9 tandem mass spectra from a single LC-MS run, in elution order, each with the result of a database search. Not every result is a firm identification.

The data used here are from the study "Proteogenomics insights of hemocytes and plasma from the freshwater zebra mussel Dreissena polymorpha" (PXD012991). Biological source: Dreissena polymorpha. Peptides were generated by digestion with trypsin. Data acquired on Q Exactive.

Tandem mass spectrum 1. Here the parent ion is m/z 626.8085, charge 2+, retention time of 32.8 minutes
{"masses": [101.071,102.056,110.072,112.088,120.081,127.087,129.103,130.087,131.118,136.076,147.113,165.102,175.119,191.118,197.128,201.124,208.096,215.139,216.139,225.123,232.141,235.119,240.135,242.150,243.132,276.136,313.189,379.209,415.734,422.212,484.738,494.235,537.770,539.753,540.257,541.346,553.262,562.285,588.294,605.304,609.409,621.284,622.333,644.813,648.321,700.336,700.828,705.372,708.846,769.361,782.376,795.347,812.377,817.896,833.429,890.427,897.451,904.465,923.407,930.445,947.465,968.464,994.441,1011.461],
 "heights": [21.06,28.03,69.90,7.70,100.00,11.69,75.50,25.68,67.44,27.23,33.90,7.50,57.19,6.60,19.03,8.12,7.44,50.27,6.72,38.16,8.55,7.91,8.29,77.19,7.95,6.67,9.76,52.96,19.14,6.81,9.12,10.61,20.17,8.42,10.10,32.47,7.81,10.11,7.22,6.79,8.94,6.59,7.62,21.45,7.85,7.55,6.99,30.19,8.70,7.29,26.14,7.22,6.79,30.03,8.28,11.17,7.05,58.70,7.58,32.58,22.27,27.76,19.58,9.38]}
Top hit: LQAQM(ox)K(carb)DFGR
Confidence in the match: tentative
Ions assigned: y1 +R at 175.119 | y2 +G at 232.141 | y3 +F at 379.209 | y4 +D at 494.235 | y6 +M(ox)K(carb) at 812.377 | y8 +AQ at 1011.461 | b2 +LQ at 242.150 | b3 +A at 313.189 | b9(2+) at 539.753 | y6-NH3 at 795.347 | y7-NH3 at 923.407 | y8-CH4SO at 947.465 | y8-NH3 at 994.441 | b2-NH3 at 225.123 | immonium Q at 101.071 | immonium R-NH3 at 112.088 | immonium F at 120.081 | b9(2+) 13C at 540.257

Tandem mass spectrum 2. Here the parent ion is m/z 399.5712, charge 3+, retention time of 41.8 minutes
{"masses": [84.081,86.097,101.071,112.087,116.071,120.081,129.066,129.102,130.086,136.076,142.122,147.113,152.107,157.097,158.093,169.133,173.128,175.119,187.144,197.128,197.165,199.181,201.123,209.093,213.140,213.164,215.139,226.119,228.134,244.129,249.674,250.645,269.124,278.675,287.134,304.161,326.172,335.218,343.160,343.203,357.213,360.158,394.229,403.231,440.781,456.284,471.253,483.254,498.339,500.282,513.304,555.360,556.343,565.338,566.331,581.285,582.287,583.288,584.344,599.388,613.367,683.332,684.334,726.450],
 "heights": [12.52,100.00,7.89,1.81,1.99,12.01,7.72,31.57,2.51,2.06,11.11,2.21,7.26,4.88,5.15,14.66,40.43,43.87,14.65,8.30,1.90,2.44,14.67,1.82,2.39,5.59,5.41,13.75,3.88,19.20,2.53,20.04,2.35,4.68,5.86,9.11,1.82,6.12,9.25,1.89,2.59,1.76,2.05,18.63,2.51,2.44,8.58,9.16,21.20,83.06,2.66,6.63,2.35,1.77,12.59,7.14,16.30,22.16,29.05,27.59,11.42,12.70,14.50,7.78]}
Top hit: unassigned

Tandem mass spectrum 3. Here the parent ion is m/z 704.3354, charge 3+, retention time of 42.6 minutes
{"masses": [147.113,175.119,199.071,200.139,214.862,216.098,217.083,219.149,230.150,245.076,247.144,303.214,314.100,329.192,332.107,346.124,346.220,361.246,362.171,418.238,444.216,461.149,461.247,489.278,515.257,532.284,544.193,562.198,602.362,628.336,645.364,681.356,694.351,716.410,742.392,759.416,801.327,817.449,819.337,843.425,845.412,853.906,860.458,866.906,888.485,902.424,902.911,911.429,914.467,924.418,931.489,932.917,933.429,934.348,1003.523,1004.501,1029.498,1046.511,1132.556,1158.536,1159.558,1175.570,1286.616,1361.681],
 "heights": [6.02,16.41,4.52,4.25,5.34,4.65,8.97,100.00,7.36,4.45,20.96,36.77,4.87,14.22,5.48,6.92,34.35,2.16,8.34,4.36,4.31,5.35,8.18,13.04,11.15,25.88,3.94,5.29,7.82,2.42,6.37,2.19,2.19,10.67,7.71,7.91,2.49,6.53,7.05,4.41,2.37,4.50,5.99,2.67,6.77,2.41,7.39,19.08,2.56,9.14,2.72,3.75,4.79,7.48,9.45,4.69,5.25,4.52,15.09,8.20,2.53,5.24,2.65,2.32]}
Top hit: no reliable match

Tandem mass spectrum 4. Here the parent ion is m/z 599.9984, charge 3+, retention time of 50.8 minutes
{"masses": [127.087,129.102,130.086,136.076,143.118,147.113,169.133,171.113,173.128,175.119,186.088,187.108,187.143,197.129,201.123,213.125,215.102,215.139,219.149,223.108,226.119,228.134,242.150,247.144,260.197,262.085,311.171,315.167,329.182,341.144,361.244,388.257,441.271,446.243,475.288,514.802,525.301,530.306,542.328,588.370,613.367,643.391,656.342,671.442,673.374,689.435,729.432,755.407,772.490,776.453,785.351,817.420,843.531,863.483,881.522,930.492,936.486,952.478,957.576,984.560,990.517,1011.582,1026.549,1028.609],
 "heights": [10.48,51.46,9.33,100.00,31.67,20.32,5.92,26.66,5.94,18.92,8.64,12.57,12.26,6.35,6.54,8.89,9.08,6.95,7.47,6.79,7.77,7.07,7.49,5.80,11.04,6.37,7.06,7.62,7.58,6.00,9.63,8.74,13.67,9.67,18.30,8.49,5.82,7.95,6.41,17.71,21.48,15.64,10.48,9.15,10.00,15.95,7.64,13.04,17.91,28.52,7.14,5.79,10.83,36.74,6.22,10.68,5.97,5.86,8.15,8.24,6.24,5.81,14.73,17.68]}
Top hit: IKEK(carb)MVYSSTLNTLK
Confidence in the match: fair
Other possibilities: IK(carb)EKMVYSSTLNTLK [speculative]; (carb)-IKEKMVYSSTLNTLK [speculative]
Ions assigned for the leading candidate: y1 +K at 147.113 | y2 +L at 260.197 | y3 +T at 361.244 | y4 +N at 475.288 | y5 +L at 588.370 | y7 +ST at 776.453 | y8 +S at 863.483 | y9 +Y at 1026.549 | b4 at 542.328 | b5 +M at 673.374 | y1-H2O at 129.102 | y1-NH3 at 130.086 | b4-NH3 at 525.301 | b5-NH3 at 656.342 | b6-NH3 at 755.407 | int(TLN-H2O) at 311.171 | int(TLN) at 329.182 | immonium Y at 136.076

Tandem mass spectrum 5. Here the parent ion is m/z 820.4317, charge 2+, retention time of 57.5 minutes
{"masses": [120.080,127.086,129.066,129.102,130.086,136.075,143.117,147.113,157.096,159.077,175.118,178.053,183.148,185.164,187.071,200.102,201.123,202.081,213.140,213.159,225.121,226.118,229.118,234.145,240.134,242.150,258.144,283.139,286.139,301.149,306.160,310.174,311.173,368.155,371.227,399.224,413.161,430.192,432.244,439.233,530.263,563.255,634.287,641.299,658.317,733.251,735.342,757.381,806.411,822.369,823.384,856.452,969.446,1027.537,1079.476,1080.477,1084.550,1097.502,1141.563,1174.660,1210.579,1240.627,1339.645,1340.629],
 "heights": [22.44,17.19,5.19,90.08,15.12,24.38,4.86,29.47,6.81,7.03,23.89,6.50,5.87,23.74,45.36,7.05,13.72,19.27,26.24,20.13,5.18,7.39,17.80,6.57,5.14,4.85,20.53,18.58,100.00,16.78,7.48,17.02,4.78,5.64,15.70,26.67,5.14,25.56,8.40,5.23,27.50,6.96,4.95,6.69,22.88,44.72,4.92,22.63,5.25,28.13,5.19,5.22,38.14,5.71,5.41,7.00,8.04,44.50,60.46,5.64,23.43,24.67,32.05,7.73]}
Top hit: GEVLVGGGNVVQGYYK isolated at M+1
Confidence in the match: firm
Ions assigned: y1 +K at 147.113 | y2 +Y at 310.174 | y4 +GY at 530.263 | y5 +Q at 658.317 | y6 +V at 757.381 | y7 +V at 856.452 | y10 +GGN at 1084.550 | y11 +G at 1141.563 | y12 +V at 1240.627 | b2 +GE at 187.071 | b3 +V at 286.139 | b4 +L at 399.224 | y1-H2O at 129.102 | y1-NH3 at 130.086 | y5-NH3 at 641.299 | a2 at 159.077 | a3 at 258.144 | a4 at 371.227 | immonium Y at 136.075

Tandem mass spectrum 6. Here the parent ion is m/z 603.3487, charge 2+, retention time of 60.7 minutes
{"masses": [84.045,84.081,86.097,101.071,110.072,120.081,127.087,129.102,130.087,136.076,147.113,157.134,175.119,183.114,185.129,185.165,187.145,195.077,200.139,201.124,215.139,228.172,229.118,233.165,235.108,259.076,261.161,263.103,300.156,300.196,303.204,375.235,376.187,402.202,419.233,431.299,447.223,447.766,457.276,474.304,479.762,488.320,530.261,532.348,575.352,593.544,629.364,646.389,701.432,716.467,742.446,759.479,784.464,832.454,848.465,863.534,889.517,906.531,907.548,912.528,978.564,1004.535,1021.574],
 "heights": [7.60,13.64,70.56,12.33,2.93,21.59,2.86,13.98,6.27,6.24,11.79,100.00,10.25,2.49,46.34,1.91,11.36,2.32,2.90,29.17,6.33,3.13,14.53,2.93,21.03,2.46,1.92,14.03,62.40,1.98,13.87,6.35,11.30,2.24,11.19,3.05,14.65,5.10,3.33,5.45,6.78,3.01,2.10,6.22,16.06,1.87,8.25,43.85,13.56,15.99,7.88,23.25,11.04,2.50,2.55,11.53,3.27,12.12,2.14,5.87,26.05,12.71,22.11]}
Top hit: ALDFIATK(carb)GVK
Confidence in the match: good
Ions assigned: y1 +K at 147.113 | y3 +GV at 303.204 | y4 +K(carb) at 474.304 | y5 +T at 575.352 | y6 +A at 646.389 | y7 +I at 759.479 | y9 +DF at 1021.574 | b2 +AL at 185.129 | b3 +D at 300.156 | b4 +F at 447.223 | y1-H2O at 129.102 | y1-NH3 at 130.087 | y2-H2O at 228.172 | y4-NH3 at 457.276 | y6-NH3 at 629.364 | y7-NH3 at 742.446 | y8-NH3 at 889.517 | y9-NH3 at 1004.535 | a2 at 157.134 | a4 at 419.233 | int(LD-CO) at 201.124 | int(LD) at 229.118 | int(FI-CO) at 233.165 | int(DF-CO) at 235.108 | int(FI) at 261.161 | int(DF) at 263.103 | int(LDF) at 376.187 | immonium K-NH3 at 84.081 | immonium L/I at 86.097 | immonium F at 120.081

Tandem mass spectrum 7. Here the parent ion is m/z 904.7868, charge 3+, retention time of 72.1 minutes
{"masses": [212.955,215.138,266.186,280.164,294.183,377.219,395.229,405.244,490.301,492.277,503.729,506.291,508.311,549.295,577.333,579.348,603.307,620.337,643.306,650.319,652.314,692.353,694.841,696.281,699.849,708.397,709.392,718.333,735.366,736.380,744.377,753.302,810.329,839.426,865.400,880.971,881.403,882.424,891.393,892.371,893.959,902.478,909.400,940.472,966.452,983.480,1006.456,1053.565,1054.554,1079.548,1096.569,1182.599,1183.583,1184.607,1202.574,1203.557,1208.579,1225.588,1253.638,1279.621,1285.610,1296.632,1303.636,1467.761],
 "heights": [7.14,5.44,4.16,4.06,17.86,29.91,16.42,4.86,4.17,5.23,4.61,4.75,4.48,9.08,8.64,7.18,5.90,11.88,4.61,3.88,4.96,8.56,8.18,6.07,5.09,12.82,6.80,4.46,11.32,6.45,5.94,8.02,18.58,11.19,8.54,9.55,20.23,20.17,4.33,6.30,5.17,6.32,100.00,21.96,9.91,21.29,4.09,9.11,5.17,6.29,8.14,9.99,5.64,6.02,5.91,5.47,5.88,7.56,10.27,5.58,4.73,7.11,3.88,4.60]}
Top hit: GVHC(cam)NGAGGVPPVTLAEITFDAGSSK(carb)K
Confidence in the match: good
Ions assigned: y3 +SK(carb)K at 405.244 | y4 +S at 492.277 | y5 +G at 549.295 | y6 +A at 620.337 | y7 +D at 735.366 | y8 +F at 882.424 | y9 +T at 983.480 | y10 +I at 1096.569 | y11 +E at 1225.588 | y12 +A at 1296.632 | y17(2+) at 902.478 | b7 at 696.281 | b8 +G at 753.302 | b9 +G at 810.329 | b10 +V at 909.400 | b11 +P at 1006.456 | b11(2+) at 503.729 | b13 +PV at 1202.574 | b14 +T at 1303.636 | b14(2+) at 652.314 | b16(2+) +LA at 744.377 | y6-NH3 at 603.307 | y7-NH3 at 718.333 | y8-NH3 at 865.400 | y9-NH3 at 966.452 | y10-NH3 at 1079.548 | y11-NH3 at 1208.579 | y12-NH3 at 1279.621 | y17-NH3(2+) at 893.959 | b10-H2O at 891.393 | b10-NH3 at 892.371 | b14-H2O at 1285.610 | b14-H2O(2+) at 643.306 | b15-H2O(2+) at 699.849 | a10 at 881.403 | int(TL) at 215.138 | int(VPP) at 294.183 | int(PPVT) at 395.229 | int(PPVTL) at 508.311 | int(PPVTLA) at 579.348

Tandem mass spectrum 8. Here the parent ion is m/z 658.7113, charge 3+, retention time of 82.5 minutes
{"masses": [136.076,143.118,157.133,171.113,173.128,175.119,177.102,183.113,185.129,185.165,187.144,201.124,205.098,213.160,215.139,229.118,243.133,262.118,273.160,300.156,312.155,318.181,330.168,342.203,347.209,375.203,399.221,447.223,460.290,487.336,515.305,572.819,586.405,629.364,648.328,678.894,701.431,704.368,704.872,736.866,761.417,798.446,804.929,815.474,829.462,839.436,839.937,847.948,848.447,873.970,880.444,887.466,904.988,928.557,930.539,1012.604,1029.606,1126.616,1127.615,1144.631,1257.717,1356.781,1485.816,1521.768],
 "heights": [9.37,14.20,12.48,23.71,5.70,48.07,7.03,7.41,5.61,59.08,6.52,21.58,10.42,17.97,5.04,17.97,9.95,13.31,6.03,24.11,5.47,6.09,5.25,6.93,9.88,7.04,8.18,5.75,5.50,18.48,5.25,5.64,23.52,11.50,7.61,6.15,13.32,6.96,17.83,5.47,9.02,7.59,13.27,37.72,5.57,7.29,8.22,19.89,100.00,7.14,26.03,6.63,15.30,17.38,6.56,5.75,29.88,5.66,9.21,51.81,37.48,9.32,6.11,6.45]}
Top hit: LGFGLEVIDTLNDVALKR isolated at M+1
Confidence in the match: firm
Ions assigned: y1 +R at 175.119 | y4 +ALK at 487.336 | y5 +V at 586.405 | y6 +D at 701.431 | y7 +N at 815.474 | y8 +L at 928.557 | y9 +T at 1029.606 | y9(2+) at 515.305 | y10 +D at 1144.631 | y10(2+) at 572.819 | y11 +I at 1257.717 | y11(2+) at 629.364 | y12 +V at 1356.781 | y12(2+) at 678.894 | y13 +E at 1485.816 | b2 +LG at 171.113 | b3 +F at 318.181 | b4 +G at 375.203 | y7-NH3 at 798.446 | y10-H2O at 1126.616 | y10-NH3 at 1127.615 | a2 at 143.118 | a4 at 347.209 | int(AL-CO) at 157.133 | int(GF-CO) at 177.102 | int(AL) at 185.129 | int(VI-CO) at 185.165 | int(TL-CO) at 187.144 | int(EV-CO) at 201.124 | int(GF) at 205.098 | int(VI) at 213.160 | int(TL) at 215.139 | int(EV) at 229.118 | int(LE) at 243.133 | int(GFG) at 262.118 | int(GLE) at 300.156 | int(IDT-H2O) at 312.155 | int(IDT) at 330.168 | int(LEV) at 342.203 | int(GLEV) at 399.221 | int(FGLE) at 447.223

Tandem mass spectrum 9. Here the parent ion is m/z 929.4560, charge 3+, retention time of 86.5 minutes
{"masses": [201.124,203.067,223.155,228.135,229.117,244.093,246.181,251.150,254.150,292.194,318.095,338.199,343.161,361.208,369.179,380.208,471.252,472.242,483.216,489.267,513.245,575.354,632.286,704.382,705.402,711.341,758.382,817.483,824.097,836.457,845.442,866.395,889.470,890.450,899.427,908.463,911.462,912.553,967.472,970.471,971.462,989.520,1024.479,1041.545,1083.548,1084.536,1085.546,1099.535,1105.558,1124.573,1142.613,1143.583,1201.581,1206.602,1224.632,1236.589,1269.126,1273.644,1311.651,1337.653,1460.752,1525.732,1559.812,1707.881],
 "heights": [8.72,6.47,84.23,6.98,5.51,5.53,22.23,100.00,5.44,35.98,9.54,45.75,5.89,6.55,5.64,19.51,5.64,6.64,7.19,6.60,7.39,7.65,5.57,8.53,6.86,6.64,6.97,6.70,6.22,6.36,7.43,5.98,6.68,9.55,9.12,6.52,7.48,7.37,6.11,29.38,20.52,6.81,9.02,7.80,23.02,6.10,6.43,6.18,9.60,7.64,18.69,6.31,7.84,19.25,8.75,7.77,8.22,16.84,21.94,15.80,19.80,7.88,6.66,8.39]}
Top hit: HLFDGTIDAIIDHMTLM(ox)LQDQDVK isolated at M+1
Confidence in the match: firm
Ions assigned: y2 +VK at 246.181 | y3 +D at 361.208 | y4 +Q at 489.267 | y7 +LQD at 845.442 | y9 +LM(ox) at 1105.558 | y10 +T at 1206.602 | y11 +M at 1337.653 | y15(2+) at 908.463 | b2 +HL at 251.150 | b4 +FD at 513.245 | b8 at 899.427 | b9 +A at 970.471 | b10 +I at 1083.548 | b12 +ID at 1311.651 | y4-H2O at 471.252 | y4-NH3 at 472.242 | y10-CH4SO at 1142.613 | y11-CH4SO at 1273.644 | y13-CH4SO at 1525.732 | y19-H2O(2+) at 1099.535 | b3-H2O at 380.208 | a2 at 223.155 | int(ID-CO) at 201.124 | int(ID) at 229.117 | int(QD) at 244.093 | int(QDV) at 343.161